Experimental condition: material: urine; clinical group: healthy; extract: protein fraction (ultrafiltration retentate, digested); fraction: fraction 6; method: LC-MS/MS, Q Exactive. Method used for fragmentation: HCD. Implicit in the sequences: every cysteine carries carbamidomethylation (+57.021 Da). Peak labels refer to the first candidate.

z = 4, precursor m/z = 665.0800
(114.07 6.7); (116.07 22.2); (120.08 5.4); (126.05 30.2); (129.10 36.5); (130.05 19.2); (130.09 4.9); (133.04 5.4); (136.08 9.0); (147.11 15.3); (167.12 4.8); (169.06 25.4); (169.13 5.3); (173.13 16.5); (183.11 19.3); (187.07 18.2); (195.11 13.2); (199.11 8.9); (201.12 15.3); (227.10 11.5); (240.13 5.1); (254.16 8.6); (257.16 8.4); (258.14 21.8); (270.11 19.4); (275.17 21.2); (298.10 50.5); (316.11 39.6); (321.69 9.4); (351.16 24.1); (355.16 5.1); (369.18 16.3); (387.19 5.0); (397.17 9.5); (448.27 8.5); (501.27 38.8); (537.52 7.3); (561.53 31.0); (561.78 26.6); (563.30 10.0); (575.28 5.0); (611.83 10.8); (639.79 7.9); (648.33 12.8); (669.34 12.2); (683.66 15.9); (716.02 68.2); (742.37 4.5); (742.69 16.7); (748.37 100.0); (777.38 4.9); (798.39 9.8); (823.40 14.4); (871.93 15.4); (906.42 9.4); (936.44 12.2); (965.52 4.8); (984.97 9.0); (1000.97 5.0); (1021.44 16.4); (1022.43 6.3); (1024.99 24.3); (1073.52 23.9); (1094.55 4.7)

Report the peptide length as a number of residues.
23 residues in total.

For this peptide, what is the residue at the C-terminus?
Lysine, symbol K.

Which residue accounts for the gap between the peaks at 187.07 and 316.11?
Delta = 129.04; match: glutamate (E) (residue mass 129.04).

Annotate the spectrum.
y_1: 147.11
y_2: 275.17
y_4: 501.27
y_5: 648.33
y_7: 906.42
y_8: 1021.44
y_9 2+: 575.28
y_10 2+: 639.79
y_17 2+: 1024.99
y_17 3+: 683.66
y_18 2+: 1073.52
y_18 3+: 716.02
y_19 3+: 748.37
b_2: 187.07
b_3: 316.11
y_1-H2O: 129.10
y_1-NH3: 130.09
y_2-H2O: 257.16
y_2-NH3: 258.14
y_3-NH3: 387.19
b_2-H2O: 169.06
b_3-H2O: 298.10
b_4-H2O: 397.17
internal-PP-CO: 167.12
internal-PP: 195.11
internal-PE-CO: 199.11
internal-PE: 227.10
internal-PR: 254.16
internal-PEQ: 355.16
internal-PPPR: 448.27
imm. F: 120.08

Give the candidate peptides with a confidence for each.
EGEVPPPRPPPPEEKDEEFPEQK
Estimated confidence: high, 90%

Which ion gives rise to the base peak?
m/z 748.37 corresponds to y_19 3+, i.e. the last 19 residues (PPPRPPPPEEKDEEFPEQK), charge 3+.